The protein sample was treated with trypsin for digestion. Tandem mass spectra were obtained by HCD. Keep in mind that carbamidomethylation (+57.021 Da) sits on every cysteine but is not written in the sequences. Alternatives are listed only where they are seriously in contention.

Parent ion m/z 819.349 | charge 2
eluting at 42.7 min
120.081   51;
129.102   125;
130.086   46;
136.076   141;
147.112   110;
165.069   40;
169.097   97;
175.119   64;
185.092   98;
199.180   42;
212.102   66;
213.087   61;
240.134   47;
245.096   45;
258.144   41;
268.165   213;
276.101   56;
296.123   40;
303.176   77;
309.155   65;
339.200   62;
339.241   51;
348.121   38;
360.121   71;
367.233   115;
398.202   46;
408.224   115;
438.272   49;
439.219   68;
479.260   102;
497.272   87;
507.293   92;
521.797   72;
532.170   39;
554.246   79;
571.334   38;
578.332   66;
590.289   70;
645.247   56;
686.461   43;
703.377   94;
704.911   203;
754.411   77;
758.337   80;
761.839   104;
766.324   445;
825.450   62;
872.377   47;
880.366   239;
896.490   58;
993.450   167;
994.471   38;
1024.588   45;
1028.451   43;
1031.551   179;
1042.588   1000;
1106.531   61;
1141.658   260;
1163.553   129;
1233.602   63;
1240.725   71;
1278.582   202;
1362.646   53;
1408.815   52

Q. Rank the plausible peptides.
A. DPM[+15.9949]N[+0.9840]GLLNPDDYEK
Reliability: 90%

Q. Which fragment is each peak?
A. y1 (147.112), y3 (439.219), y4 (554.246), y6 (766.324), y7 (880.366), y8 (993.450), y9 (1106.531), y10 (1163.553), y11 (1278.582), y13(2+) (761.839), b2 (213.087), b3 (360.121), b5 (532.170), b6 (645.247), b7 (758.337), b8 (872.377), y1-H2O (129.102), y1-NH3 (130.086), y2-H2O (258.144), b3-CH4SO (296.123), a2 (185.092), internal LLNP (438.272), immonium Y (136.076)